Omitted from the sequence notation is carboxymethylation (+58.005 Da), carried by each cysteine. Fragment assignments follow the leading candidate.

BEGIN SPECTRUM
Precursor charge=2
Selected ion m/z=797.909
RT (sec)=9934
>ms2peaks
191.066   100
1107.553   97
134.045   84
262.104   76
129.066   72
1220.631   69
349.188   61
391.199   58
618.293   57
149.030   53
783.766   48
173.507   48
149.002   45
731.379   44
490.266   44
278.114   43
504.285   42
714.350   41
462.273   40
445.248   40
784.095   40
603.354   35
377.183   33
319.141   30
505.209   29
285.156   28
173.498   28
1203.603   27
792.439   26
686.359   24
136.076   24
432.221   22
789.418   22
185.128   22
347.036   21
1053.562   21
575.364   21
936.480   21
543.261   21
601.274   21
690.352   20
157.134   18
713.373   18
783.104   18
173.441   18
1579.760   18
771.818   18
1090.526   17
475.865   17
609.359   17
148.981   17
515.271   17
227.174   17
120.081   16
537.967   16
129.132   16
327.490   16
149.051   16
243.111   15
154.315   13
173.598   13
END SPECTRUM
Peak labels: y1 +D at 134.045, y2 +G at 191.066, y3 +A at 262.104, b4 at 377.183, b5 +I at 490.266, b6 +L at 603.354, b8 +GE at 789.418, b9 +F at 936.480, b11 +GN at 1107.553, b12 +L at 1220.631, b11-NH3 at 1090.526, b12-NH3 at 1203.603, a4 at 349.188, a5 at 462.273, GGY internal at 278.114, GNL internal at 285.156, FGN internal at 319.141, GGYI internal at 391.199, FGNL internal at 432.221, imm(F) at 120.081, imm(Y) at 136.076
Candidate: VGGYILGEFGNLIAGD, 0.99
Chemical formula: C73H111N17O23
Matched intensity: 47%
Cleavages seen: 10 of 15
Neutral mass: 1593.803 Da
Order taken from the database: V1-Y4, G7-E8, G10-N11

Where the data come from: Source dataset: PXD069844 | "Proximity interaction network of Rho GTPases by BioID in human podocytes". Taxon: Homo sapiens. Sample details: material: immortalized podocytes, streptavidin pulldown. Peptides were produced with trypsin as the protease. Instrument used: Orbitrap Fusion.